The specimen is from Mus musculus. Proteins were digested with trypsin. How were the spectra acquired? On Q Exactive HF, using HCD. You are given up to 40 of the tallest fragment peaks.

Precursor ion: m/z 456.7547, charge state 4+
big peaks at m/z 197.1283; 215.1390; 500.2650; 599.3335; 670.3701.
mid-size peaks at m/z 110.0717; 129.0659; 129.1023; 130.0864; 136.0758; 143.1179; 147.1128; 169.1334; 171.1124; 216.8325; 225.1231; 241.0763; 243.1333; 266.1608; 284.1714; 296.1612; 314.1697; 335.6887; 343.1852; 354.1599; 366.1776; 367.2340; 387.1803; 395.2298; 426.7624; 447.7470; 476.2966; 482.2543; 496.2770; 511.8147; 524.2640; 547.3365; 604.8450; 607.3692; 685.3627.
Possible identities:
1. PVHQGPDAAVTGHIRIR: 90%
Modified residues: none
Matched intensity: 20%
Backbone bonds with an ion: 6 of 16
Observed mass: 1822.990 Da
Residues whose order the peaks leave open: P1-V2, H3-P6, T11-R17
Annotation: immonium H (110.0717), a2+ (169.1334), b2+ (197.1283), b7++ (366.1776), y7++ (426.7624), y8++ (476.2966), y9++ (511.8147), y10++ (547.3365), y11++ (604.8450)